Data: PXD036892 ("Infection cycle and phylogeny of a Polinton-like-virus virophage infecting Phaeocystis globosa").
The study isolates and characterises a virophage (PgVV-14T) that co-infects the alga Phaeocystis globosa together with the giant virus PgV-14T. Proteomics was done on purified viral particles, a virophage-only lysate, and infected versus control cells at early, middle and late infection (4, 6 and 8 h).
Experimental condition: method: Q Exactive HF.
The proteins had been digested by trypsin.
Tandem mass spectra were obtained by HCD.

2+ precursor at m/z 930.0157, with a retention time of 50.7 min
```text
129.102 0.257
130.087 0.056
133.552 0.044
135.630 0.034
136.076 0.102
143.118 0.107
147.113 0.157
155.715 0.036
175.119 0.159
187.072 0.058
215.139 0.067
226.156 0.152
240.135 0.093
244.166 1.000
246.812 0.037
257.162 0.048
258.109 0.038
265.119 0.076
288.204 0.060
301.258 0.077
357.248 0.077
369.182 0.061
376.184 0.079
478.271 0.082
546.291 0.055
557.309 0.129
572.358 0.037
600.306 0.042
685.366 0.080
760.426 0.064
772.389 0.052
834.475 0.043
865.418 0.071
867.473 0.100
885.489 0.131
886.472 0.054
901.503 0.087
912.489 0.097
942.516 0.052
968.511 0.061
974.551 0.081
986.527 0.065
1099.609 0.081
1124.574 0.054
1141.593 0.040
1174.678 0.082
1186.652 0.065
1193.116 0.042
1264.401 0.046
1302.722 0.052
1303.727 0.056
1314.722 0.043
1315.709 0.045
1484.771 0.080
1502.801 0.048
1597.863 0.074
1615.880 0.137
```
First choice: ATNK[Methyl]QQSITISGASTLPK - 85%
Mods: methylation on K4
Intensity explained: 63%
Measured neutral mass: 1858.017 Da
Fragment matches:
mz,ion
244.17,y2
129.10,y1-18
147.11,y1
226.16,y2-18
1615.88,b16
885.49,b8
557.31,b5
867.47,b8-18
1174.68,y12
1099.61,b10
974.55,y10
685.37,b6
1484.77,b15-18
357.25,y3
1597.86,b16-18
215.14,int IT
1186.65,b11
986.53,b9
760.43,y8
968.51,b9-18
1303.73,y13 13C
130.09,y1-17
1302.72,y13
772.39,b7
257.16,int NK[Methyl]
1502.80,b15
1314.72,b13